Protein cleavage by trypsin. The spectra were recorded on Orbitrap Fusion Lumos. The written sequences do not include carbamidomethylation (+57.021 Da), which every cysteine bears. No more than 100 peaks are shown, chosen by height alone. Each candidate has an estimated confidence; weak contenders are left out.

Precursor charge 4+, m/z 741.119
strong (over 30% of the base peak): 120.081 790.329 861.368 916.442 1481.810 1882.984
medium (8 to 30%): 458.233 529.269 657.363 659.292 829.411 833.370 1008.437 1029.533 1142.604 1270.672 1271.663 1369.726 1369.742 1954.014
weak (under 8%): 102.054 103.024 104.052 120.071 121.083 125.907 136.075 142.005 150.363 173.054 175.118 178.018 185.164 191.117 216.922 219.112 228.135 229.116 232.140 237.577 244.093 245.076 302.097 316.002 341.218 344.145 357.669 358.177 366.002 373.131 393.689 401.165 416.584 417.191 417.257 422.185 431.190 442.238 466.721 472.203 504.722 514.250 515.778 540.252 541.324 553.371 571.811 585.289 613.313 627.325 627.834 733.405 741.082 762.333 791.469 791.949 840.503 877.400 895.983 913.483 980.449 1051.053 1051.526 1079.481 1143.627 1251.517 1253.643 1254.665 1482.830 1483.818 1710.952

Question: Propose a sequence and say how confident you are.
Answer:
#1 GRLDCGMAFAGDEVLVQLLSGDKAPEGR	very strong

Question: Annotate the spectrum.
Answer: 102.05 imm(E), 104.05 imm(M), 120.08 imm(F), 121.08 imm(F) 13C, 173.05 internal-GD, 175.12 y(1), 191.12 internal-AF-28, 219.11 internal-AF, 228.14 internal-VQ, 229.12 internal-LD, 232.14 y(2), 244.09 internal-AGD, 245.08 internal-DE, 302.10 internal-GDE, 341.22 internal-LVQ, 344.15 internal-DEV, 373.13 internal-AGDE, 401.17 internal-GDEV, 422.19 b(8)-18^2, 431.19 b(8)^2, 442.24 b(4), 458.23 y(4), 504.72 b(9)^2, 529.27 y(5), 571.81 y(11)^2, 627.33 y(12)-17^2, 657.36 y(6), 659.29 b(6), 733.41 y(14)-17^2, 762.33 a(7), 790.33 b(7), 829.41 y(8), 833.37 a(8), 861.37 b(8), 913.48 y(17)^2, 916.44 y(9), 1008.44 b(9), 1029.53 y(10), 1051.05 y(20)^2, 1079.48 b(10), 1142.60 y(11), 1251.52 b(12), 1253.64 y(12)-17, 1270.67 y(12), 1369.74 y(13), 1710.95 y(16), 1882.98 y(18), 1954.01 y(19)

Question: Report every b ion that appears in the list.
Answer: b4, b6, b7, b8, b9, b10 and b12.

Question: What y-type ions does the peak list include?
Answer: y1, y2, y4, y5, y6, y8, y9, y10, y11, y12, y13, y16, y17, y18, y19 and y20.

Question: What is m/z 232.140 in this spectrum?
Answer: That peak, m/z 232.140, is y(2): the last 2 residues (GR), charge 1+.